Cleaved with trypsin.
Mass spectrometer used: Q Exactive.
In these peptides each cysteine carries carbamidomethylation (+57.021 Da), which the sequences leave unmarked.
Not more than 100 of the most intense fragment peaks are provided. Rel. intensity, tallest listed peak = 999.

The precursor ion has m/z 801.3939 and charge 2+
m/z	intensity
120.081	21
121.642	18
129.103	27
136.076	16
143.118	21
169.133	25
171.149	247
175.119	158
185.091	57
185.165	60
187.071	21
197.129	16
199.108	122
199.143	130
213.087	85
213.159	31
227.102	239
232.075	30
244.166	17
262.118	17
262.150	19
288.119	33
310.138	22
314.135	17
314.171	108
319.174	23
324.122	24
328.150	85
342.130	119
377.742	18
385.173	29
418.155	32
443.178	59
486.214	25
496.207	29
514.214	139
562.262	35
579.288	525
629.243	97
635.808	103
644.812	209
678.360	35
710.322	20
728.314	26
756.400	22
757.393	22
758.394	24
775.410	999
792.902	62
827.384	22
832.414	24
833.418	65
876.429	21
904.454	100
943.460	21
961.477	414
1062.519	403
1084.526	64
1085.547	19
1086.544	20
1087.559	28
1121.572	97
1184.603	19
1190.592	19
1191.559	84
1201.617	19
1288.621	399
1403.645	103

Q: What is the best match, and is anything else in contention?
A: VVDPETGEPVPYGSR
Match confidence: 99%

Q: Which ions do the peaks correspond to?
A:
175.119,y1
262.150,y2
319.174,y3
579.288,y5
678.360,y6
775.410,y7
904.454,y8
961.477,y9
1062.519,y10
1191.559,y11
1288.621,y12
644.812,y12(2+)
1403.645,y13
199.143,b2
314.171,b3
827.384,b8
562.262,y5-NH3
757.393,y7-H2O
758.394,y7-NH3
943.460,y9-H2O
635.808,y12-H2O(2+)
171.149,a2
169.133,internal PV-CO
185.091,internal DP-CO
187.071,internal GE
197.129,internal PV
199.108,internal PE-CO
213.087,internal DP
227.102,internal PE
288.119,internal ETG
310.138,internal PET-H2O
324.122,internal DPE-H2O
328.150,internal PET
342.130,internal DPE
385.173,internal PETG
443.178,internal DPET
514.214,internal PETGE
136.076,imm Y

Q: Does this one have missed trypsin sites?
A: Zero.

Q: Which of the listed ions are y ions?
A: y1, y2, y3, y5, y6, y7, y8, y9, y10, y11, y12 and y13.

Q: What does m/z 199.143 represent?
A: m/z 199.143: b2, the first 2 residues (VV), charge 1+.

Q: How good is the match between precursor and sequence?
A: The computed m/z is 801.3939; the error is therefore 0.0 ppm.